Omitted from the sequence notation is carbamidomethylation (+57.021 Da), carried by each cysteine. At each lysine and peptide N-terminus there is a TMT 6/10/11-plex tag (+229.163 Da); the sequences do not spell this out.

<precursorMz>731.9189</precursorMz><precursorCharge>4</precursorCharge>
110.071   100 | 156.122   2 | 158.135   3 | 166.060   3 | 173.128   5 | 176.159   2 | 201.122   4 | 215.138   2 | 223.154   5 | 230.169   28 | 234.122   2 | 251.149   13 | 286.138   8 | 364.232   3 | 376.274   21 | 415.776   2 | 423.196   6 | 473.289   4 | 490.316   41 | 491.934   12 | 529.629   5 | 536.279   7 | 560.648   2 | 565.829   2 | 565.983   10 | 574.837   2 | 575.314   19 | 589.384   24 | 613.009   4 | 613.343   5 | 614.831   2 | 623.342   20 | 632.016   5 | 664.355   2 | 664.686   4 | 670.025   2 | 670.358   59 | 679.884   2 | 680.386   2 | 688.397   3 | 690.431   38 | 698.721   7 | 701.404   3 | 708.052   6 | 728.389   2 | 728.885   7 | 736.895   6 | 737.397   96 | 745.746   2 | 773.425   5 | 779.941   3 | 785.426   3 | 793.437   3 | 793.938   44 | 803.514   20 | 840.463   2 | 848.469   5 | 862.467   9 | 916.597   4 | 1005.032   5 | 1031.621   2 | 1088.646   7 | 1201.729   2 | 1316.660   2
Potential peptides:
- KEREEDIDLHLGDILTVNK (near certain, 99%)
Molecular formula: C120[13C]12H221N30[15N]3O40
Mass error: -4.2 ppm
From protein: Phosphatidylinositol 3-kinase regulatory subunit alpha (Pik3r1, P26450)
Protein's organism: Mus musculus
Order not fixed by the main ion series: K1-E5
Matched peaks: immonium H 110.071, internal-TV-CO 173.128, internal-TV 201.122, internal-LT 215.138, internal-LH-CO 223.154, intact tag 230.169, internal-LH 251.149, internal-LGD 286.138, internal-LHL 364.232, y1 376.274, internal-HLGD 423.196, y2-NH3 473.289, y2 490.316, b8+++ 491.934, b9+++ 529.629, b5++ 565.829, b10+++ 575.314, y3 589.384, b11+++ 613.009, b11+++ 13C 613.343, b6-NH3++ 614.831, b6++ 623.342, b12+++ 632.016, b13+++ 670.358, b7++ 679.884, b7++ 13C 680.386, y4 690.431, b14+++ 708.052, b8-H2O++ 728.389, b8-NH3++ 728.885, b8++ 737.397, b15+++ 745.746, b9-NH3++ 785.426, b9++ 793.938, y5 803.514, b10++ 862.467, y6 916.597, b13++ 1005.032, y7 1031.621, y8 1088.646, y9 1201.729

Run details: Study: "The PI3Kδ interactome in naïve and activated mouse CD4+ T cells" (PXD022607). This sample is of Mus musculus origin. Conditions of this sample: material: CD4+ T cell blasts; extract: streptavidin affinity purification; mixed: p110δ-AviTag vs control pull-down, unstimulated vs TCR-stimulated. The protease used was trypsin. MS/MS on Q Exactive Plus, fragmentation by HCD.